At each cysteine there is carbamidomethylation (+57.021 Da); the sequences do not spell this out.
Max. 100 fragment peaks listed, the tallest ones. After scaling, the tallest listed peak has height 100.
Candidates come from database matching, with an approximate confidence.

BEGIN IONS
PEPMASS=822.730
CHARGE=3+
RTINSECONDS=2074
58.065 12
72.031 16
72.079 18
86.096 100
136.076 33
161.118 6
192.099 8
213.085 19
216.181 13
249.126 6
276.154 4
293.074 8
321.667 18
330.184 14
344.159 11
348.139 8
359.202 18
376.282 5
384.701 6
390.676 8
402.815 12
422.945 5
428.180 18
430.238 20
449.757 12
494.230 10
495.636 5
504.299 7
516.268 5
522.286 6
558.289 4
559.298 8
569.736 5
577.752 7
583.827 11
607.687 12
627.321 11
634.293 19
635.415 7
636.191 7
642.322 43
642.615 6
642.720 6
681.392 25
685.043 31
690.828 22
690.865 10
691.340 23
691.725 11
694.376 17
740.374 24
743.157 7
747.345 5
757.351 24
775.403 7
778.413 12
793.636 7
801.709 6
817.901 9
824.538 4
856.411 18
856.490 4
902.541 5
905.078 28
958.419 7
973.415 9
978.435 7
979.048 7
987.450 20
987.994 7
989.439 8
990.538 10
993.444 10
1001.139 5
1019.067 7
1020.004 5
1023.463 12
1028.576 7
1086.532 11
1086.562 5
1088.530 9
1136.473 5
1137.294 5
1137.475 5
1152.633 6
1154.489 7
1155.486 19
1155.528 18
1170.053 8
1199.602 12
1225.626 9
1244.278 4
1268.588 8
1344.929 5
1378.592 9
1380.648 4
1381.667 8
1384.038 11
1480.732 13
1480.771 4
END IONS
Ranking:
#1 FPWAMEGATYILVMVDPDAPSR | 0.90
PTMs: none
Share of listed intensity explained: 33%
Bonds covered: 9 of 21
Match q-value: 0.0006
From protein: Phosphatidylethanolamine binding protein 4 (PEBP4, A0A9L0T910)
Stretches of unproven order: F1-Y10, P17-D18, P20-R22
What each peak is: 72.08 -> V immonium, 86.10 -> L/I immonium, 136.08 -> Y immonium, 321.67 -> y(6)++, 330.18 -> internal-VMV, 359.20 -> y(3), 430.24 -> y(4), 494.23 -> y(9)++, 642.32 -> y(6), 757.35 -> y(7), 856.41 -> y(8), 973.42 -> b(9)-H2O, 987.45 -> y(9), 1086.53 -> y(10), 1136.47 -> b(10)-H2O, 1137.48 -> b(10)-H2O isotope, 1154.49 -> b(10), 1199.60 -> y(11), 1380.65 -> b(12)

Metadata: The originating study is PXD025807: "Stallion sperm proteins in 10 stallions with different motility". Sample organism: Equus caballus. Conditions of this sample: material: spermatozoa; method: reversed-phase UHPLC, positive ESI, Q-TOF, auto MS/MS, label-free. Protease for the digest: trypsin. The data were collected using CID fragmentation.